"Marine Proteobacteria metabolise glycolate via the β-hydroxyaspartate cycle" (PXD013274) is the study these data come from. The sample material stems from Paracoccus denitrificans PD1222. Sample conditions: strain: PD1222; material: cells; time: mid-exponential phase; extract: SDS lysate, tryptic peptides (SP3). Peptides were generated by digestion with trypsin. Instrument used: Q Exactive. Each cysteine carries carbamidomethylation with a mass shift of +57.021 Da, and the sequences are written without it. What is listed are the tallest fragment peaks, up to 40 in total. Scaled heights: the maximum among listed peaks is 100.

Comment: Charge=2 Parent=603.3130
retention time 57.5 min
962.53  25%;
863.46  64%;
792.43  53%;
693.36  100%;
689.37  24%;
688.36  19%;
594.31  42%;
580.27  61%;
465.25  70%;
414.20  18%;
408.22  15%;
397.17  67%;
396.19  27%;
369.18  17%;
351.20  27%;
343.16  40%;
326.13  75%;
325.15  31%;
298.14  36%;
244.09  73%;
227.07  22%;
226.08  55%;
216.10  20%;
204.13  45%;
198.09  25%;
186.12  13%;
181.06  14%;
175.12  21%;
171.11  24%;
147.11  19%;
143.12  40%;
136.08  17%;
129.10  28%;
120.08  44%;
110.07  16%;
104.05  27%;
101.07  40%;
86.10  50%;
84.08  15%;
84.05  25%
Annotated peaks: 84.05: Q-NH3 immonium, 84.08: K-NH3 immonium, 86.10: L/I immonium, 101.07: a1, 120.08: F immonium, 129.10: y1-H2O, 143.12: internal-VA-CO, 147.11: y1, 171.11: internal-VA, 186.12: y2-H2O, 204.13: y2, 216.10: a2, 226.08: b2-H2O, 227.07: b2-NH3, 244.09: b2, 325.15: b3-H2O, 326.13: b3-NH3, 343.16: b3, 351.20: y3, 396.19: b4-H2O, 397.17: b4-NH3, 408.22: y4, 414.20: b4, 465.25: y5, 580.27: y6, 594.31: precursor-H2O++, 693.36: y7, 792.43: y8, 863.46: y9, 962.53: y10
Possible peptides:
1. QDVAVLDGGFGK (prob. 99%)
Modifications: none | Formula: C53H84N14O18 | Calculated mass: 1204.6088 Da | Share of listed intensity explained: 85% | Bond coverage: 10 of 11 | Protein match: 3-mercaptopyruvate sulfurtransferase (Pden_0631, A1AZP9) | Location: 117-128 | Observed mass: 1204.611 Da